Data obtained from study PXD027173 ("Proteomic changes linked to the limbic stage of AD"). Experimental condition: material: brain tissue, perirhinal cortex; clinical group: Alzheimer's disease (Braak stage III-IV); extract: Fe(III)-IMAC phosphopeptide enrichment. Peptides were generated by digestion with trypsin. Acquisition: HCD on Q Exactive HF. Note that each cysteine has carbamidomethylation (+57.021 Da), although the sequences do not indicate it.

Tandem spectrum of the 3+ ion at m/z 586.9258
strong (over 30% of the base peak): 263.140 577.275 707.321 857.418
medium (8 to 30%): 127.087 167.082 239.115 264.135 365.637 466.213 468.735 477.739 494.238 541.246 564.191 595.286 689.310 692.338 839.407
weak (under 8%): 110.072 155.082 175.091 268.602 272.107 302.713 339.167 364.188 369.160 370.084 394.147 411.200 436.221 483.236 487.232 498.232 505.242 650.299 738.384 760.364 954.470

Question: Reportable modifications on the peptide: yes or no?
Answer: Yes, modified as follows: phosphorylation on S3.

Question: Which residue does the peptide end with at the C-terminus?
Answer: Phenylalanine, written F.

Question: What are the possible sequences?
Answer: MAS[Phospho]PPPSGPPSATHTPF, probability 99%

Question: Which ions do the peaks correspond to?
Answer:
110.072: imm. H
127.087: internal GP-CO
155.082: internal GP
175.091: a2
239.115: internal TH
263.140: y2
272.107: b3-H3PO4
339.167: internal PPSG
364.188: y3
369.160: b4-H3PO4
370.084: b3
411.200: internal ATHT
436.221: internal PPPSG
466.213: b5-H3PO4
468.735: y9-H2O++
477.739: y9++
483.236: y4-H2O
494.238: internal PSATH
564.191: b5
595.286: internal PSATHT
650.299: b7-H3PO4
707.321: b8-H3PO4
760.364: y7
839.407: y8-H2O
857.418: y8
954.470: y9

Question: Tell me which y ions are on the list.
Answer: y2, y3, y7, y8 and y9.

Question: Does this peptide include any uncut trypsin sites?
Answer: No missed cleavages.

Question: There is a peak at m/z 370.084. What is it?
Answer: The peak at m/z 370.084 belongs to b3, i.e. the first 3 residues (MAS), charge 1+.

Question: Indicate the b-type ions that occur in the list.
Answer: b3 and b5.